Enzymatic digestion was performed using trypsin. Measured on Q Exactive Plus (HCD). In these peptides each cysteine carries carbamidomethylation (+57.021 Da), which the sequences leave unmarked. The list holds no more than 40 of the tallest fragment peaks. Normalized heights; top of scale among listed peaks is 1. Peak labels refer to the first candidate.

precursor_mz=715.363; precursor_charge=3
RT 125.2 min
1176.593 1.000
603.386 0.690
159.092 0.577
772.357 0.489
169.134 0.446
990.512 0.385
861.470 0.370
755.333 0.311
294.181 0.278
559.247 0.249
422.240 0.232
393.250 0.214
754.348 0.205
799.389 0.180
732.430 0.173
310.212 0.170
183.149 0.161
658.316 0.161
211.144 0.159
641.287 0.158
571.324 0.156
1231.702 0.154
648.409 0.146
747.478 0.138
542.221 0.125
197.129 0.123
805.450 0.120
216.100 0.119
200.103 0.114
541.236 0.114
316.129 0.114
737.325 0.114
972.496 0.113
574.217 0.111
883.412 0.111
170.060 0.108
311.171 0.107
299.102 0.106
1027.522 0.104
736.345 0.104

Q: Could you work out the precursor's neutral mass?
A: Using (m/z − 1.00728) × 3, the mass is 2143.067 Da.

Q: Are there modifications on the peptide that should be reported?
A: None.

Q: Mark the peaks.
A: 294.181: y2 +FK; 393.250: y3 +V; 197.129: y3++; 603.386: y5 +PI; 732.430: y6 +E; 861.470: y7 +E; 990.512: y8 +E; 1176.593: y9 +W; 559.247: b6; 658.316: b7 +V; 772.357: b8 +N; 972.496: y8-H2O; 541.236: b6-H2O; 542.221: b6-NH3; 641.287: b7-NH3; 754.348: b8-H2O; 755.333: b8-NH3; 183.149: internal-PI-CO; 211.144: internal-PI; 216.100: internal-SQ; 310.212: internal-PIV; 311.171: internal-VNP; 316.129: internal-WE; 574.217: internal-WEEE; 159.092: Imm-W

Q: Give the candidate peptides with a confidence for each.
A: TSQGNAVNPVWEEEPIVFK (confident)

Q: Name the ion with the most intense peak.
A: The signal at m/z 1176.593 is annotated y9: the last 9 residues (WEEEPIVFK), charge 1+.

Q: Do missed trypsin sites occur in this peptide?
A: Zero missed sites.

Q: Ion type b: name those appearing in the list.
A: b6, b7 and b8.

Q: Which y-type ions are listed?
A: y2, y3, y5, y6, y7, y8 and y9.